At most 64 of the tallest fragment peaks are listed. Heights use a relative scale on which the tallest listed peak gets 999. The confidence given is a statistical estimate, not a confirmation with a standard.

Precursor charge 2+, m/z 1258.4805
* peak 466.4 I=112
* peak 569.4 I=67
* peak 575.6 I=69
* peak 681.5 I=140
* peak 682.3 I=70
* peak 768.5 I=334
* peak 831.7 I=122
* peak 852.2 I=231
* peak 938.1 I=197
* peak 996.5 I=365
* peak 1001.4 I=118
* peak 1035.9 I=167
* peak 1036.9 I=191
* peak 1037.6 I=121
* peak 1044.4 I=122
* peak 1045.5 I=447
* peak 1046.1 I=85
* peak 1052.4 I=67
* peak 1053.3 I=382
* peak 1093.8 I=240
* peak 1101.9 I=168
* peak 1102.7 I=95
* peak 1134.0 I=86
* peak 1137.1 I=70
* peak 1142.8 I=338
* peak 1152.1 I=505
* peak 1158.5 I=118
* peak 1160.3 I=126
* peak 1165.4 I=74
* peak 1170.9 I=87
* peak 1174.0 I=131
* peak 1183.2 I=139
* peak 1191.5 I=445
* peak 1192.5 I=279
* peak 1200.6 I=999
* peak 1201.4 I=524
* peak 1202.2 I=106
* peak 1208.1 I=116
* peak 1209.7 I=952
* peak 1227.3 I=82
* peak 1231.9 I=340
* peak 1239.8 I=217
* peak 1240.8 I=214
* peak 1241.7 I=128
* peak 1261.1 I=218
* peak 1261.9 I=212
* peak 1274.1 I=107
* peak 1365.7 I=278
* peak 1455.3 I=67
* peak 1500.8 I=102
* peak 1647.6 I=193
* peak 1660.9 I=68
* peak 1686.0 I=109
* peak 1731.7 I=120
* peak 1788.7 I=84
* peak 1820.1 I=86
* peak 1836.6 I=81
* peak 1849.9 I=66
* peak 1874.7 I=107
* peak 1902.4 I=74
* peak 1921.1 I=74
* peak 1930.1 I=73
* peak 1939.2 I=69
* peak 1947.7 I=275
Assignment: EAILAAGNES[+79.9663]DSS[+79.9663]DNNSSQSFGR - 30% / EAILAAGNES[+79.9663]DS[+79.9663]SDNNSSQSFGR - 30% / EAILAAGNESDS[+79.9663]S[+79.9663]DNNSSQSFGR - 15% / EAILAAGNES[+79.9663]DSSDNNS[+79.9663]SQSFGR - 10%
Observed mass: 2514.946 Da
Peak assignments, assuming the first: 1209.7 prec-H3PO4++, 1045.5 y19++, 1053.3 y20-H3PO4++, 996.5 y9, 768.5 y7, 1365.7 y12, 1947.7 y17, 1647.6 y14, 1101.9 y20++, 681.5 y6, 1731.7 b16-NH3, 1158.5 y21++, 466.4 y4, 1921.1 y18-H3PO4, 682.3 y6 M+1, 569.4 b6, 1849.9 y17-H3PO4

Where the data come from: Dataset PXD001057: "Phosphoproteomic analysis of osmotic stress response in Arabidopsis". The analysed material came from Arabidopsis thaliana. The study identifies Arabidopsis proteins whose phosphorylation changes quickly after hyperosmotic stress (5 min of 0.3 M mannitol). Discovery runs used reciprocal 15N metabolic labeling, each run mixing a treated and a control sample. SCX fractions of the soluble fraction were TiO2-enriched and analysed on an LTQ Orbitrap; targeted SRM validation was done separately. Sample details: strain: Columbia-0; genotype: wild type; time: 10 d growth, 5 min treatment; medium: modified Murashige and Skoog liquid medium with 1% sucrose; extract: soluble fraction, phosphopeptides enriched by TiO2; fraction: SCX fraction 3. The spectra were recorded on LTQ Orbitrap. Fragment m/z values are accurate only to about 0.5.